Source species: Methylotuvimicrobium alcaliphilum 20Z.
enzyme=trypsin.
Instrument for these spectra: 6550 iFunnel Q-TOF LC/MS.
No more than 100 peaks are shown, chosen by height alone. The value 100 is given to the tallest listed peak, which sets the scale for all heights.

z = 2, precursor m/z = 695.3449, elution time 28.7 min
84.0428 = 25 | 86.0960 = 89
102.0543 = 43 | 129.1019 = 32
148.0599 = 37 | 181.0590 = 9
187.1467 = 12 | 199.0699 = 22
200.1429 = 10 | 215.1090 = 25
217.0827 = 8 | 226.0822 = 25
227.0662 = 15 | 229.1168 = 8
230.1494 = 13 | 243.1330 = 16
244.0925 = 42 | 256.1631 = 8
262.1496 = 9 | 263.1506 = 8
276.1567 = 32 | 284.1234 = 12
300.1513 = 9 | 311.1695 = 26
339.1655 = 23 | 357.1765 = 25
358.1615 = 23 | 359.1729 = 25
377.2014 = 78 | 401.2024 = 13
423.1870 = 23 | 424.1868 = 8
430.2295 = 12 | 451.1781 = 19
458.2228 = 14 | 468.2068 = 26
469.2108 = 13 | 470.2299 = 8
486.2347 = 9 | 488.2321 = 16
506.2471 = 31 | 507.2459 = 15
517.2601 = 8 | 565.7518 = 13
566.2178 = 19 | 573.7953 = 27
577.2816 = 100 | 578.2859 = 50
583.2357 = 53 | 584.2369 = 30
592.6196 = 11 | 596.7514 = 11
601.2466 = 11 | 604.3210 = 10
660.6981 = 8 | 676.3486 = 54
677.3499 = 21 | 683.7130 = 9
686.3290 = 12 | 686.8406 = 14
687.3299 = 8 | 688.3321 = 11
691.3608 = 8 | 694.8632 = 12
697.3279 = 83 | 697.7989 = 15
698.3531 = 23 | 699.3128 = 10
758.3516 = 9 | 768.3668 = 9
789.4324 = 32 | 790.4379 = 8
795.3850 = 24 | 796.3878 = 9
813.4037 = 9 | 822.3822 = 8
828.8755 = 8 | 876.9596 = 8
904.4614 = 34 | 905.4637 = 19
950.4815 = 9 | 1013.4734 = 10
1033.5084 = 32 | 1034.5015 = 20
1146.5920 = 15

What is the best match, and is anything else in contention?
ENLEDIVAETKE, 90%

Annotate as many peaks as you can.
577.28 [y5], 86.10 [immonium L/I], 377.20 [y3], 676.35 [y6], 583.24 [b5-18], 578.29 [y5 M+1], 102.05 [a1], 244.09 [b2], 148.06 [y1], 904.46 [y8], 276.16 [y2], 789.43 [y7], 1033.51 [y9], 506.25 [y4], 584.24 [b5-18 M+1], 573.80 [y10^2+], 468.21 [b4-18], 357.18 [b3], 84.04 [immonium E-18], 226.08 [b2-18], 795.39 [b7-18], 358.16 [LED internal], 339.17 [b3-18], 677.35 [y6 M+1], 905.46 [y8 M+1], 488.23 [y4-18], 243.13 [LE internal], 1146.59 [y10], 227.07 [b2-17], 507.25 [y4 M+1], 686.84 [p-17^2+], 401.20 [VAET internal], 230.15 [TK internal], 469.21 [b4-18 M+1], 430.23 [AETK internal], 686.33 [p-18^2+], 601.25 [b5], 1013.47 [b9], 796.39 [b7-18 M+1], 813.40 [b7], 229.12 [DI internal], 790.44 [y7 M+1], 517.26 [y9^2+]

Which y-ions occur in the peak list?
y1, y2, y3, y4, y5, y6, y7, y8, y9 and y10.

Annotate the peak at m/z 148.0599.
What appears at m/z 148.0599 is y1, namely the last residue (E), charge 1+.